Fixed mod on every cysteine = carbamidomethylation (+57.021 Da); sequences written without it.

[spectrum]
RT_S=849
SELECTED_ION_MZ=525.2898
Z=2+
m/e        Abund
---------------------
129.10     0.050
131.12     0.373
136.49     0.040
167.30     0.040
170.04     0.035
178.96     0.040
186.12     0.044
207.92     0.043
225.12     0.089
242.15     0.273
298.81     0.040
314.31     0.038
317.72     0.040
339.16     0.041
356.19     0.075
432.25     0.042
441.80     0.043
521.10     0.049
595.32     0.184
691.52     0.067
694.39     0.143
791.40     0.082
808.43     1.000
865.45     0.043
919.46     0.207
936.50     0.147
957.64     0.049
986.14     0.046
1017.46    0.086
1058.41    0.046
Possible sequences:
- LQNVYREK, secure
Formula: C46H76N14O14; Theoretical neutral mass: 1048.5665 Da; Protein match: NEDD8-activating enzyme E1 regulatory subunit (NAE1, Q13564); Position in protein: 342-349; Measured neutral mass: 1048.565 Da; Stretches of unproven order: R6-K8
Peak annotations:
129.10	y1-H2O
225.12	b2-NH3
242.15	b2
339.16	b3-NH3
356.19	b3
432.25	y3
595.32	y4
694.39	y5
791.40	y6-NH3
808.43	y6
919.46	y7-NH3
936.50	y7

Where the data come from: Sample species: Homo sapiens. The proteins had been digested by trypsin. The data were collected using HCD fragmentation.